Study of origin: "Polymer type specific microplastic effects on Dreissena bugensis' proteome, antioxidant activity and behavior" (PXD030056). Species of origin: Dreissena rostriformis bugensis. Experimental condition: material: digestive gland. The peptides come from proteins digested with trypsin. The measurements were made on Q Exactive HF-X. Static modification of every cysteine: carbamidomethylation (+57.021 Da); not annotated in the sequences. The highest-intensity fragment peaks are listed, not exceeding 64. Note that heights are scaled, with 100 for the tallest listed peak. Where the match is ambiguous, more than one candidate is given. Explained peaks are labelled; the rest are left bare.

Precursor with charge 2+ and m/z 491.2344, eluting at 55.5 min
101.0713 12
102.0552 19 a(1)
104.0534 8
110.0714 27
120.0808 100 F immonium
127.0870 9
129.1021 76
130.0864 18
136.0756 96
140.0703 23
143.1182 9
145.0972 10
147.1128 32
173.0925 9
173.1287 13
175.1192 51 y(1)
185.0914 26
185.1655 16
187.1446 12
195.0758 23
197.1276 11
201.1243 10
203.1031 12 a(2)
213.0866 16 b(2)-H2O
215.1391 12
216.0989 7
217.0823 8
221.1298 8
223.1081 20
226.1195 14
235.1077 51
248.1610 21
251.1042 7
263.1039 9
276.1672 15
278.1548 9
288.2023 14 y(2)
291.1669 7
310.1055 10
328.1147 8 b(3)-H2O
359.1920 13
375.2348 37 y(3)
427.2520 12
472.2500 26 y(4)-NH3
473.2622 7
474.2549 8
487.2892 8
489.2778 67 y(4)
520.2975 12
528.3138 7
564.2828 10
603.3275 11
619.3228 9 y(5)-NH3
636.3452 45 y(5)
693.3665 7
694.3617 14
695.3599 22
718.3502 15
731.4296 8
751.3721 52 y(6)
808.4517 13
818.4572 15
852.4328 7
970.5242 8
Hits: {"ETDFNSIR": 0.99}
Formula: C41H64N12O16; Monoisotopic mass: 980.4563 Da; Bond coverage: 6 of 7; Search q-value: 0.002; Protein match: Profilin (DPMN_127941, A0A9D4H676); Protein positions: 54-61; Neutral mass: 980.454 Da; Residues the ladder does not order: E1-T2